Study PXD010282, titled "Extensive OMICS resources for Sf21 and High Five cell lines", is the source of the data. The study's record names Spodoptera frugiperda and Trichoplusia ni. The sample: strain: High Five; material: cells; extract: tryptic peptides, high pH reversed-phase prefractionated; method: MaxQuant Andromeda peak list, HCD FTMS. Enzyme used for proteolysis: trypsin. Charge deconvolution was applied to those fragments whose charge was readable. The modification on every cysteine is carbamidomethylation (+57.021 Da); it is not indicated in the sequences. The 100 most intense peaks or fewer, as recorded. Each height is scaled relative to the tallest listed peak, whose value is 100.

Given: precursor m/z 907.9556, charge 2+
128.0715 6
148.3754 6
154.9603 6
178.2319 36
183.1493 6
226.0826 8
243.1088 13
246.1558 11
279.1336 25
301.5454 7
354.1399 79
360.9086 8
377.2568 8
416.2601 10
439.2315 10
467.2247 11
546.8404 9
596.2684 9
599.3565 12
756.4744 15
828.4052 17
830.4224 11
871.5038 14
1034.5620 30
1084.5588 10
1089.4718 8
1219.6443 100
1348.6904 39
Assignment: [-17.0265]-QNQIEGQYDNLLGLAR
Confidence: 99%
Close rivals: none found
Modified residues: cyclisation to pyroglutamate on the N-terminus | Formula: C78H123N23O27 | Mass error: +0.4 ppm | Cleavages seen: 9 of 15 | Organism: Trichoplusia ni
Assignments: 226.08 b2, 243.11 internal-NQ, 246.16 y2, 354.14 b3, 416.26 y4, 439.23 a4, 467.22 b4, 596.27 b5, 756.47 y7, 871.50 y8, 1034.56 y9, 1219.64 y11, 1348.69 y12